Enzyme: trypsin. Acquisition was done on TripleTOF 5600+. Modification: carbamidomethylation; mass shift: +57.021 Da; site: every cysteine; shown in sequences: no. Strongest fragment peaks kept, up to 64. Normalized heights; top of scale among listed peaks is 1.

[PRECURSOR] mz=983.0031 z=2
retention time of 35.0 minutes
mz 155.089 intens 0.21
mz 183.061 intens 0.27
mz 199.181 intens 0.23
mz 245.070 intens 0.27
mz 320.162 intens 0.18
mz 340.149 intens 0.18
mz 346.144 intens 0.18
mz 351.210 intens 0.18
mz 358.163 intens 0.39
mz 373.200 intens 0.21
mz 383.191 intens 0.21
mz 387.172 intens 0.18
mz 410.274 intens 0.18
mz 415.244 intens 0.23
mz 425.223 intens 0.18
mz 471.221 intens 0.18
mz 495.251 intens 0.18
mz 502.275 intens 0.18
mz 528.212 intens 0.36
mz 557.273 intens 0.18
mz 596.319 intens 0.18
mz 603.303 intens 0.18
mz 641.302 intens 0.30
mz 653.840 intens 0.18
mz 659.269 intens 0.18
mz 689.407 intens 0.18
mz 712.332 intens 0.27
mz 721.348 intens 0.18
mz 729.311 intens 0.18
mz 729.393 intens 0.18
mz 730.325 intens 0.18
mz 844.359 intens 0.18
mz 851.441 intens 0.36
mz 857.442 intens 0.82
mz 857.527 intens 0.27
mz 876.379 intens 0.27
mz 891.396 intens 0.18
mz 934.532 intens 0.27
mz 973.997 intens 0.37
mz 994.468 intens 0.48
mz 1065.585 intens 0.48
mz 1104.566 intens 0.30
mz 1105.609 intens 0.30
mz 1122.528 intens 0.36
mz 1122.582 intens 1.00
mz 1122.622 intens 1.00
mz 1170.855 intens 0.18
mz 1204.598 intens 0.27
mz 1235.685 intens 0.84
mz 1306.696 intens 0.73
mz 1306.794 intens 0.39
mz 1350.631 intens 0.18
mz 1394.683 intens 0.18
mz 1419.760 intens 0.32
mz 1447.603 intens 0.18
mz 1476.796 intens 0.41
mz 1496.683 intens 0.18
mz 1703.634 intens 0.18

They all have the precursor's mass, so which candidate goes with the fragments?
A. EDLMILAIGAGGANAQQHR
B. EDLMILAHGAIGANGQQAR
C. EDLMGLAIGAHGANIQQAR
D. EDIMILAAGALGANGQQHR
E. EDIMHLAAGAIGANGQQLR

Answer: C (EDLMGLAIGAHGANIQQAR).

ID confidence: 0.99
Ions assigned: 1122.582 is y11, 1235.685 is y12, 1306.696 is y13, 1476.796 is y15, 358.163 is b3, 973.997 is prec-H2O(2+), 528.212 is b5-H2O, 1419.760 is y14, 641.302 is b6-H2O, 712.332 is b7-H2O, 729.393 is y6, 1350.631 is b14, 653.840 is y13(2+), 340.149 is b3-H2O, 502.275 is y4